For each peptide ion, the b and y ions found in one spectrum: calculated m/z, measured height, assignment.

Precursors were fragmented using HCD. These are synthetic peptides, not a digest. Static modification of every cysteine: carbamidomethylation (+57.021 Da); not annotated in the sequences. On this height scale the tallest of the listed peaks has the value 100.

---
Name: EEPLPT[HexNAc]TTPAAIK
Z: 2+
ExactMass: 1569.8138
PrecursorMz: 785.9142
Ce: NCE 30
MZ: [147.113, 259.092, 260.197, 331.234, 356.145, 469.229, 499.324, 551.803, 600.372, 656.872, 701.419, 1005.546, 1102.599, 1215.683, 1312.736]
rel: [7, 87, 6, 5, 57, 18, 100, 11, 22, 4, 25, 2, 62, 2, 5]
annotation: ["y1", "b2", "y2", "y3", "b3", "b4", "y5", "y9^2+", "y6", "y11^2+", "y7", "y8", "y9", "y10", "y11"]

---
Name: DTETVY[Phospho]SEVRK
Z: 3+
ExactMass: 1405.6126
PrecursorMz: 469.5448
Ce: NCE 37
MZ: [147.113, 201.645, 217.082, 303.214, 309.682, 402.282, 431.197, 480.731, 531.255, 531.325, 618.357, 861.387, 960.455, 1061.503]
rel: [12, 3, 23, 23, 4, 46, 41, 36, 10, 20, 86, 100, 15, 2]
annotation: ["y1", "y3^2+", "b2", "y2", "y5^2+", "y3", "y6^2+", "y7^2+", "y8^2+", "y4", "y5", "y6", "y7", "y8"]

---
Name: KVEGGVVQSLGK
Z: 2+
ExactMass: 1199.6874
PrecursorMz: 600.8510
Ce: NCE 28
MZ: [147.113, 204.134, 228.171, 317.218, 335.200, 357.213, 404.250, 414.235, 442.745, 471.256, 532.309, 536.803, 570.325, 631.377, 669.393, 730.446, 787.467, 797.452, 844.489, 884.484, 973.531, 997.568, 1054.589, 1072.600]
rel: [7, 29, 20, 8, 1, 13, 15, 3, 3, 2, 12, 2, 8, 15, 9, 4, 8, 7, 40, 9, 100, 14, 7, 48]
annotation: ["y1", "y2", "b2", "y3", "b7^2+", "b3", "y4", "b4", "b9^2+", "b5", "y5", "y11^2+", "b6", "y6", "b7", "y7", "y8", "b8", "y9", "b9", "y10", "b10", "b11", "y11"]

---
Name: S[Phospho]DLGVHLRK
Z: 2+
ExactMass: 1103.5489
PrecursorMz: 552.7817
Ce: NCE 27
MZ: [147.113, 277.182, 283.033, 303.214, 355.227, 396.117, 411.769, 416.298, 453.138, 469.283, 479.729, 553.357, 652.425, 689.265, 709.447, 822.531]
rel: [8, 4, 6, 8, 22, 6, 100, 13, 9, 28, 4, 35, 10, 5, 49, 5]
annotation: ["y1", "y4^2+", "b2", "y2", "y6^2+", "b3", "y7^2+", "y3", "b4", "y8^2+", "b8^2+", "y4", "y5", "b6", "y6", "y7"]

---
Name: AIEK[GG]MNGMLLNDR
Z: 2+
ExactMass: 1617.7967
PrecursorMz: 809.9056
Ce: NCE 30
MZ: [175.119, 185.128, 290.146, 314.171, 404.189, 517.273, 556.309, 630.357, 653.324, 687.349, 717.845, 761.397, 774.387, 801.392, 818.419, 858.414, 932.462, 989.454, 1063.502, 1102.538, 1305.640, 1434.683]
rel: [18, 20, 9, 5, 30, 36, 14, 28, 19, 11, 11, 15, 4, 13, 47, 2, 87, 3, 100, 3, 17, 13]
annotation: ["y1", "b2", "y2", "b3", "y3", "y4", "b4", "y5", "y10^2+", "b5", "y11^2+", "y6", "y12^2+", "b6", "y7", "b7", "y8", "b8", "y9", "b9", "y10", "y11"]

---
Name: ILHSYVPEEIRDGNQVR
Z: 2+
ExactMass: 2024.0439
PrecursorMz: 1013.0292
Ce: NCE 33
MZ: [175.119, 364.234, 451.266, 573.310, 614.330, 656.834, 713.398, 899.945, 957.522, 1312.660, 1452.748]
rel: [50, 50, 17, 100, 17, 17, 33, 33, 17, 17, 50]
annotation: ["y1", "b3", "b4", "y5", "b5", "y11^2+", "b6", "y15^2+", "y8", "y11", "b12"]

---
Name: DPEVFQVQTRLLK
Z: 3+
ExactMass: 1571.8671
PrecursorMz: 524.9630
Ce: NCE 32
MZ: [147.113, 213.087, 260.197, 315.719, 342.130, 373.281, 379.748, 429.282, 441.198, 493.311, 529.382, 566.846, 588.266, 600.804, 616.380, 630.430, 657.346, 680.901, 716.325, 729.427, 758.488, 815.393, 857.557, 985.615, 1132.684]
rel: [26, 34, 8, 1, 59, 3, 3, 14, 15, 26, 6, 100, 4, 2, 56, 25, 1, 55, 4, 7, 44, 2, 46, 14, 8]
annotation: ["y1", "b2", "y2", "y5^2+", "b3", "y3", "y6^2+", "y7^2+", "b4", "y8^2+", "y4", "y9^2+", "b5", "b10^2+", "y10^2+", "y5", "b11^2+", "y11^2+", "b6", "y12^2+", "y6", "b7", "y7", "y8", "y9"]

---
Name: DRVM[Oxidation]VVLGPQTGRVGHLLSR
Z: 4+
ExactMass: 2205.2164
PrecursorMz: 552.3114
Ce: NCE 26
MZ: [259.623, 309.157, 358.692, 375.235, 415.234, 440.921, 443.744, 459.928, 488.319, 497.623, 497.799, 518.239, 530.646, 548.323, 573.642, 612.352, 617.308, 660.878, 689.389, 716.376, 745.931, 795.465, 829.460, 886.482]
rel: [7, 10, 33, 3, 10, 70, 10, 63, 3, 30, 10, 13, 3, 27, 3, 13, 43, 73, 100, 37, 83, 3, 17, 17]
annotation: ["b4^2+", "b5^2+", "b6^2+", "y3", "b7^2+", "y12^3+", "b8^2+", "y13^3+", "y4", "y14^3+", "y9^2+", "b4", "y15^3+", "y10^2+", "b16^3+", "y11^2+", "b5", "y12^2+", "y13^2+", "b6", "y14^2+", "y15^2+", "b7", "b8"]

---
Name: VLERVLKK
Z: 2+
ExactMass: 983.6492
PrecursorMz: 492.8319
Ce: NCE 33
MZ: [147.113, 213.160, 275.208, 443.298, 498.303, 597.372, 643.461, 710.456, 772.504, 838.551, 885.588]
rel: [100, 14, 26, 12, 21, 20, 7, 49, 34, 97, 31]
annotation: ["y1", "b2", "y2", "y7^2+", "b4", "b5", "y5", "b6", "y6", "b7", "y7"]

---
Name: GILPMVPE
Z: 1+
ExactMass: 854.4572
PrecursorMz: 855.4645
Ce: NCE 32
MZ: [171.113, 245.113, 284.197, 344.182, 381.250, 512.290, 572.275, 611.359, 685.359]
rel: [7, 100, 13, 18, 17, 18, 20, 36, 3]
annotation: ["b2", "y2", "b3", "y3", "b4", "b5", "y5", "b6", "y6"]